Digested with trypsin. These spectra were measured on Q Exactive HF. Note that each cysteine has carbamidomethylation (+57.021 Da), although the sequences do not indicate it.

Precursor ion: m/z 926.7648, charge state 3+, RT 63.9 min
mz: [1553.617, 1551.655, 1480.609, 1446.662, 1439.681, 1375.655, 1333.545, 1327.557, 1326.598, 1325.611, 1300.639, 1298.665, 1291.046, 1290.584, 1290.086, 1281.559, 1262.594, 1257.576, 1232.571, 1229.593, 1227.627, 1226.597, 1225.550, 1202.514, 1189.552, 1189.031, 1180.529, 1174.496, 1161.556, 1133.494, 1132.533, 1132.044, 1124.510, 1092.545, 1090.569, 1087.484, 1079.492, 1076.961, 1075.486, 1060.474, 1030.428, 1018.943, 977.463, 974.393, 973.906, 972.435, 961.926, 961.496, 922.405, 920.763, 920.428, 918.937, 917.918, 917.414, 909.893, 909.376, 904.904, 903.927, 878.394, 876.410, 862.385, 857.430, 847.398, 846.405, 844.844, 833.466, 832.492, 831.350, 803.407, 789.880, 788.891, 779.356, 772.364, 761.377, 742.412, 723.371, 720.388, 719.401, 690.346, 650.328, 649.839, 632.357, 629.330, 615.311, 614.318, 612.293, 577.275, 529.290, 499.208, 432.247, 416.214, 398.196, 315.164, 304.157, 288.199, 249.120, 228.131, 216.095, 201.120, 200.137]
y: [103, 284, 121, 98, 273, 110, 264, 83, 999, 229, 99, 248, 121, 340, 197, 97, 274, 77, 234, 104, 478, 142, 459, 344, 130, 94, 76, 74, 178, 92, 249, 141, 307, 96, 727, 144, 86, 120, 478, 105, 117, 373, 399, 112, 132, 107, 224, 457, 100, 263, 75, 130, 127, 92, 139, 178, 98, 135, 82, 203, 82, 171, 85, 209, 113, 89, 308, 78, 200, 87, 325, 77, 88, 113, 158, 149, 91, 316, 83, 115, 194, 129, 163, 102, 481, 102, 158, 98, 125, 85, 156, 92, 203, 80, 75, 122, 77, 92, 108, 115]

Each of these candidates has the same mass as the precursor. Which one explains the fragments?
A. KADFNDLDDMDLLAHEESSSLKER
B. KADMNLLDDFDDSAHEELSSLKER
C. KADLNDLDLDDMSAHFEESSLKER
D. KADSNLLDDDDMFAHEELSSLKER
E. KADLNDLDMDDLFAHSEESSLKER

Answer: D
Matching b and y ions: 8 for A, 17 for B, 8 for C, 31 for D and 7 for E.

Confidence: 0.99
Labelled peaks: 200.137 -> b2; 304.157 -> y2; 315.164 -> b3; 499.208 -> b5-17; 612.293 -> b6-17; 614.318 -> y10^2+; 629.330 -> b6; 649.839 -> y11^2+; 719.401 -> y6; 723.371 -> y12^2+; 742.412 -> b7; 788.891 -> y13^2+; 832.492 -> y7; 846.405 -> y14^2+; 857.430 -> b8; 903.927 -> y15^2+; 909.376 -> b16^2+; 920.763 -> precursor-18^3+; 973.906 -> b17^2+; 1018.943 -> y17^2+; 1075.486 -> y18^2+; 1087.484 -> b10; 1090.569 -> y9; 1132.044 -> y19^2+; 1180.529 -> y20-17^2+; 1189.031 -> y20^2+; 1202.514 -> b11; 1227.627 -> y10; 1232.571 -> y21^2+; 1281.559 -> y22-17^2+; 1290.086 -> y22^2+; 1290.584 -> y22^2+ isotope; 1298.665 -> y11; 1325.611 -> y23^2+; 1333.545 -> b12; 1480.609 -> b13; 1551.655 -> b14